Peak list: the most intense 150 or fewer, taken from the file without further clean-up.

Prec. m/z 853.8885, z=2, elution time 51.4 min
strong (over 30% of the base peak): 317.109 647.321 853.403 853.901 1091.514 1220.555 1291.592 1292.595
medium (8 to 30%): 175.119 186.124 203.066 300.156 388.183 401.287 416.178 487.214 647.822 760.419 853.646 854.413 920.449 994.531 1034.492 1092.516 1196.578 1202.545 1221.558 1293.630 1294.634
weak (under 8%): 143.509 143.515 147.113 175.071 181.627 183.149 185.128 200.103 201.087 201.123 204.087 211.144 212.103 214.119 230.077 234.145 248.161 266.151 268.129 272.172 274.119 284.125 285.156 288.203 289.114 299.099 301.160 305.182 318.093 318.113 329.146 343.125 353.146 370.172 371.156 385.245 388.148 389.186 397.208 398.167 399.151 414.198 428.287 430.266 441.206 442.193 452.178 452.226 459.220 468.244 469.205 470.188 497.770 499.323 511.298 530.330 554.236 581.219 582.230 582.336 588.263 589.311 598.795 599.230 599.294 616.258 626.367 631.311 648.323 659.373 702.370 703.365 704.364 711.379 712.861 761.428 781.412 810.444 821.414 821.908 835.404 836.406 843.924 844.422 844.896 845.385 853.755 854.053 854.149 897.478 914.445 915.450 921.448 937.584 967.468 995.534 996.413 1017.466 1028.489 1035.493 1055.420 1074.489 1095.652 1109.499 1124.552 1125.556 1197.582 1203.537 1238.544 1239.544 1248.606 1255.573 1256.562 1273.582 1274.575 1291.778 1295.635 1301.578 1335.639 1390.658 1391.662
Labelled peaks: 175.12 = y1 +R; 288.20 = y2 +L; 401.29 = y3 +L; 530.33 = y4 +E; 659.37 = y5 +E; 760.42 = y6 +T; 920.45 = y7 +C(cam); 1034.49 = y8 +N; 1091.51 = y9 +G; 1220.56 = y10 +E; 1291.59 = y11 +A; 1390.66 = y12 +V; 203.07 = b2 +SD; 317.11 = b3 +N; 416.18 = b4 +V; 487.21 = b5 +A; 616.26 = b6 +E; 1017.47 = y8-17; 1074.49 = y9-17; 1202.55 = y10-18; 1273.58 = y11-18; 1274.58 = y11-17; 299.10 = b3-18; 398.17 = b4-18; 399.15 = b4-17; 469.21 = b5-18; 470.19 = b5-17; 599.23 = b6-17; 175.07 = a2; 289.11 = a3; 388.18 = a4; 459.22 = a5; 588.26 = a6; 186.12 = internal NV-28; 201.09 = internal AE; 214.12 = internal NV; 230.08 = internal DN; 285.16 = internal NVA; 300.16 = internal VAE; 329.15 = internal DNV; 414.20 = internal NVAE; 301.16 = internal VAE iso1; 318.11 = b3 iso1; 389.19 = a4 iso1; 761.43 = y6 iso1; 921.45 = y7 iso1; 1035.49 = y8 iso1; 1092.52 = y9 iso1; 1221.56 = y10 iso1; 1292.60 = y11 iso1; 1391.66 = y12 iso1
Putative peptide: SDNVAEGNC(cam)TEELLR 99%
Precursor mass error: +2.8 ppm | Intensity explained: 56% | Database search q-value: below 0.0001 | Order taken from the database: S1-D2

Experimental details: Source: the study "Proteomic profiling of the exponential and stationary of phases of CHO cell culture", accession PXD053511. The sample was obtained from Cricetulus griseus. Sample conditions: strain: CHO-K1GS (non-antibody producing); material: cell pellet; medium: CD FortiCHO with 4 mM L-glutamine; treatment: cycloheximide before harvest; dose: 100 µg/ml for 5 min; time: 96 h (exponential phase). Cleaved with trypsin. For these measurements the instrument was Orbitrap Eclipse and fragmentation was done by HCD.